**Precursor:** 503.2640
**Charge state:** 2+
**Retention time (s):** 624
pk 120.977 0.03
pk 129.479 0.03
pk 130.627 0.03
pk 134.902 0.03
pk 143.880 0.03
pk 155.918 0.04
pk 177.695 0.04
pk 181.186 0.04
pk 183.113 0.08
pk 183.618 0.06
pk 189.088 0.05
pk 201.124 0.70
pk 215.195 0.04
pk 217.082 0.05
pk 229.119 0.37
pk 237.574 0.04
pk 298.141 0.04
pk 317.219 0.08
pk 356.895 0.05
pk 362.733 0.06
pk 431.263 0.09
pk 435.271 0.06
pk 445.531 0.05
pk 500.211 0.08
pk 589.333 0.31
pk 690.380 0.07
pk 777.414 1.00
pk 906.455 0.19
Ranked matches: {"VESTGTGGGIK": "99%"}
Theoretical neutral mass: 1004.5138 Da
Error: -0.4 ppm
Backbone bonds with an ion: 6 of 10
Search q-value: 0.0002
Source protein: Phosphate ABC transporter substrate-binding protein (THSYN_05760, A0A2K8U645)
Protein positions: 56-66
Species: Candidatus Thiodictyon
Residues the ladder does not order: G5-T6, G9-K11
Peak identities: {"y9": 777.414, "a2": 201.124, "b2": 229.119, "y7": 589.333, "y10": 906.455, "y5": 431.263, "y3": 317.219, "y8": 690.380, "int ST": 189.088, "int ES": 217.082, "b3-18": 298.141}

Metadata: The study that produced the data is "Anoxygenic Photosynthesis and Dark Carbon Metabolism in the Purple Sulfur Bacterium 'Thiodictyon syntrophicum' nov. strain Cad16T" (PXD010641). The sample derives from Candidatus Thiodictyon syntrophicum str. Cad16. Recorded for this sample: strain: Cad16T; genome: GCA_002813775.1; material: cells from in situ dialysis bag culture; medium: autotrophic Pfennig's medium II; setting: Lake Cadagno chemocline, in situ. Cleaved with trypsin. Instrument: Q Exactive (fragmentation by HCD).